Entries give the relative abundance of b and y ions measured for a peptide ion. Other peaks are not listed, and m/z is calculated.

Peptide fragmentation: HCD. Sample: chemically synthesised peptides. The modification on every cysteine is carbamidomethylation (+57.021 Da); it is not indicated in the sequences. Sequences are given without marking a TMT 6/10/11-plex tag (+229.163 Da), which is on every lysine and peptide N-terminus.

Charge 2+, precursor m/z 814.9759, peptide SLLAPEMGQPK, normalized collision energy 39
> 473.328 (1.00) y2
> 543.370 (0.69) b3
> 430.286 (0.57) b2
> 614.407 (0.55) b4
> 317.202 (0.37) b1
> 1015.544 (0.31) y7
> 658.409 (0.11) y4
> 789.449 (0.10) y5
> 1086.582 (0.10) y8
> 376.276 (0.08) y1
> 840.503 (0.08) b6
> 1156.623 (0.06) b9
> 971.543 (0.04) b7
> 1028.565 (0.04) b8
> 601.387 (0.03) y3
> 1199.666 (0.03) y9
> 918.492 (0.02) y6
> 508.276 (0.01) y7 2+
> 1312.750 (0.01) y10

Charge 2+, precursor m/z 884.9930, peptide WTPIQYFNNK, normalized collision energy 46
> 416.250 (1.00) b1
> 517.297 (0.59) b2
> 376.276 (0.33) y1
> 490.319 (0.26) y2
> 604.362 (0.22) y3
> 751.430 (0.15) y4
> 727.434 (0.11) b4
> 855.493 (0.11) b5
> 914.493 (0.09) y5
> 614.350 (0.04) b3
> 1042.552 (0.03) y6
> 1018.556 (0.02) b6
> 1252.689 (0.02) y8

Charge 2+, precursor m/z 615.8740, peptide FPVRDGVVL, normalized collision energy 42
> 377.239 (1.00) b1
> 854.509 (0.65) y8
> 231.170 (0.38) y2
> 573.360 (0.38) b3
> 422.748 (0.34) b5 2+
> 451.258 (0.23) b6 2+
> 500.793 (0.18) b7 2+
> 365.234 (0.12) b4 2+
> 132.102 (0.10) y1
> 550.327 (0.10) b8 2+
> 387.260 (0.08) y4
> 474.291 (0.08) b2
> 658.388 (0.06) y6
> 1000.578 (0.06) b7
> 901.509 (0.04) b6
> 757.457 (0.03) y7
> 844.488 (0.03) b5
> 729.461 (0.01) b4

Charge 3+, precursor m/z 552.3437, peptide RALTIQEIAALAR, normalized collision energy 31
> 521.316 (1.00) b7 2+
> 456.795 (0.69) b6 2+
> 501.314 (0.69) y5
> 175.119 (0.46) y1
> 648.896 (0.36) b10 2+
> 614.398 (0.33) y6
> 577.858 (0.30) b8 2+
> 457.308 (0.28) b2
> 613.377 (0.28) b9 2+
> 743.441 (0.28) y7
> 430.277 (0.27) y4
> 336.224 (0.22) b4 2+
> 392.766 (0.20) b5 2+
> 871.500 (0.17) y8
> 705.438 (0.13) b11 2+
> 359.240 (0.12) y3
> 740.956 (0.09) b12 2+
> 1041.625 (0.08) b7
> 246.156 (0.07) y2
> 784.524 (0.06) b5
> 193.639 (0.04) b1 2+
> 229.158 (0.04) b2 2+
> 285.700 (0.04) b3 2+
> 307.703 (0.04) y6 2+
> 671.440 (0.04) b4
> 984.584 (0.04) y9
> 436.253 (0.03) y8 2+
> 912.583 (0.03) b6
> 1085.631 (0.02) y10
> 251.161 (0.01) y5 2+
> 1198.715 (0.01) y11
> 1296.784 (0.01) b10

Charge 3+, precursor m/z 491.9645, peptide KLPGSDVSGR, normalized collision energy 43
> 528.826 (1.00) b6 2+
> 418.241 (0.66) y4
> 175.119 (0.52) y1
> 294.218 (0.52) b1 2+
> 774.374 (0.47) y8
> 350.760 (0.21) b2 2+
> 677.321 (0.14) y7
> 887.458 (0.13) y9
> 587.428 (0.09) b1
> 319.172 (0.06) y3
> 427.797 (0.06) b4 2+
> 533.268 (0.06) y5
> 578.361 (0.06) b7 2+
> 650.387 (0.06) b9 2+
> 232.140 (0.05) y2
> 620.300 (0.05) y6
> 387.691 (0.04) y8 2+
> 471.313 (0.04) b5 2+
> 621.877 (0.04) b8 2+

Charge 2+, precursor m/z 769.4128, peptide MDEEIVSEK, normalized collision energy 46
> 734.323 (1.00) b4
> 476.238 (0.88) b2
> 605.280 (0.54) b3
> 376.276 (0.27) y1
> 361.211 (0.25) b1
> 592.350 (0.21) y3
> 847.407 (0.21) b5
> 691.419 (0.09) y4
> 505.318 (0.08) y2
> 946.475 (0.05) b6
> 804.503 (0.03) y5
> 933.545 (0.02) y6
> 1033.507 (0.02) b7

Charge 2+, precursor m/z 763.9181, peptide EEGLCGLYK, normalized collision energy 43
> 359.213 (1.00) b1
> 545.277 (0.92) b3
> 376.276 (0.87) y1
> 488.255 (0.74) b2
> 539.339 (0.58) y2
> 875.413 (0.44) b6
> 658.361 (0.40) b4
> 818.392 (0.30) b5
> 709.445 (0.25) y4
> 988.497 (0.18) b7
> 869.475 (0.16) y5
> 652.423 (0.13) y3
> 1039.581 (0.08) y7
> 1151.560 (0.05) b8
> 1168.623 (0.04) y8
> 982.559 (0.02) y6

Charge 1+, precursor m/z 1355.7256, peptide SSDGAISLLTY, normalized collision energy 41
> 647.320 (1.00) b5
> 519.261 (0.92) b3
> 576.283 (0.75) b4
> 760.404 (0.35) b6
> 847.436 (0.30) b7
> 317.202 (0.18) b1
> 404.234 (0.10) b2
> 960.520 (0.04) b8
> 182.081 (0.02) y1
> 283.129 (0.01) y2

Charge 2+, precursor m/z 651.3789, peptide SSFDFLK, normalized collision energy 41
> 666.330 (1.00) b4
> 376.276 (0.67) y1
> 636.428 (0.35) y3
> 317.202 (0.28) b1
> 404.234 (0.26) b2
> 813.398 (0.24) b5
> 489.360 (0.21) y2
> 751.455 (0.10) y4
> 926.482 (0.10) b6
> 551.303 (0.09) b3
> 898.524 (0.09) y5
> 985.556 (0.05) y6

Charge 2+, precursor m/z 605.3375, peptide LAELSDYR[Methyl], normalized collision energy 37
> 352.198 (1.00) y2
> 858.477 (0.28) b6
> 189.135 (0.11) y1
> 343.254 (0.11) b1
> 543.334 (0.11) b3
> 414.291 (0.06) b2
> 656.418 (0.04) b4
> 867.421 (0.04) y7
> 667.341 (0.02) y5
> 743.450 (0.02) b5
> 796.384 (0.01) y6

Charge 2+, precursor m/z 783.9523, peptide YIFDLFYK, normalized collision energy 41
> 768.413 (1.00) b4
> 393.234 (0.90) b1
> 376.276 (0.43) y1
> 506.318 (0.37) b2
> 539.339 (0.37) y2
> 799.492 (0.27) y4
> 686.407 (0.26) y3
> 881.497 (0.26) b5
> 653.386 (0.12) b3
> 1028.565 (0.12) b6
> 1061.587 (0.12) y6
> 914.518 (0.10) y5
> 1174.671 (0.06) y7
> 1191.629 (0.02) b7

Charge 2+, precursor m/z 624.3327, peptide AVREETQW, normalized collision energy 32
> 522.288 (1.00) b7 2+
> 407.735 (0.45) b5 2+
> 205.097 (0.28) y1
> 458.258 (0.24) b6 2+
> 343.213 (0.13) b4 2+
> 301.207 (0.12) b1
> 400.276 (0.11) b2
> 333.156 (0.09) y2
> 1043.568 (0.08) b7
> 915.510 (0.06) b6
> 947.458 (0.05) y7
> 556.377 (0.04) b3
> 434.203 (0.03) y3
> 814.462 (0.03) b5
> 685.419 (0.02) b4
> 848.390 (0.02) y6

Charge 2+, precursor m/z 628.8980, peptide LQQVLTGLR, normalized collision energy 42
> 599.371 (1.00) b3
> 175.119 (0.84) y1
> 698.440 (0.74) b4
> 471.313 (0.47) b2
> 343.254 (0.46) b1
> 914.542 (0.40) y8
> 811.524 (0.28) b5
> 786.483 (0.20) y7
> 969.593 (0.18) b7
> 559.356 (0.16) y5
> 658.425 (0.15) y6
> 446.272 (0.14) y4
> 345.224 (0.12) y3
> 912.572 (0.12) b6
> 288.203 (0.05) y2

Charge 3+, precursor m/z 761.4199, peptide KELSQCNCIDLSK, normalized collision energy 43
> 463.308 (1.00) y2
> 358.739 (0.86) b2 2+
> 376.276 (0.74) y1
> 576.392 (0.68) y3
> 691.419 (0.60) y4
> 458.797 (0.39) b4 2+
> 716.471 (0.37) b2
> 415.281 (0.36) b3 2+
> 522.826 (0.33) b5 2+
> 587.428 (0.30) b1
> 659.863 (0.23) b7 2+
> 294.218 (0.15) b1 2+
> 602.842 (0.15) b6 2+
> 804.503 (0.14) y5
> 829.555 (0.14) b3
> 916.587 (0.11) b4
> 964.534 (0.06) y6
> 1044.645 (0.06) b5
> 739.878 (0.03) b8 2+
> 853.934 (0.03) b10 2+
> 1318.719 (0.03) b7